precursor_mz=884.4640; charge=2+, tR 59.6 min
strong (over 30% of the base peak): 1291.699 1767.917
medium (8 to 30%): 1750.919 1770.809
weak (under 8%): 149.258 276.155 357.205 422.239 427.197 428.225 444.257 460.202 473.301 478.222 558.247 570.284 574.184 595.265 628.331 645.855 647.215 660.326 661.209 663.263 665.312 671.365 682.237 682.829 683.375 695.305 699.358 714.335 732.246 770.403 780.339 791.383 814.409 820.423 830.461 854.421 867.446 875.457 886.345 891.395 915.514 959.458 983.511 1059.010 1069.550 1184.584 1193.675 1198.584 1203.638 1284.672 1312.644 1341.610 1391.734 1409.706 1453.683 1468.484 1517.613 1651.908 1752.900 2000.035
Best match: EKVVQDAALTYQQFK
Assignment confidence: probable
Molecular formula: C80H126N20O25; Mass error: -3.9 ppm; Matched intensity: 41%; From protein: Envoplakin (EVPL, Q92817); Residues: 742-756
Peak annotations: 1767.917 p, 1312.644 y(11), 671.365 a(6), 875.457 p-H2O++, 814.409 y(6), 1069.550 y(9), 1184.584 y(10), 357.205 b(3), 422.239 y(3), 699.358 b(6), 770.403 b(7)

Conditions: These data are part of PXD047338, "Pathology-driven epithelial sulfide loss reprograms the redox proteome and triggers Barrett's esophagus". The sample is from Homo sapiens. Recorded for this sample: material: esophageal biopsy. Protein digestion was performed with trypsin. Spectrometer: timsTOF Pro 2.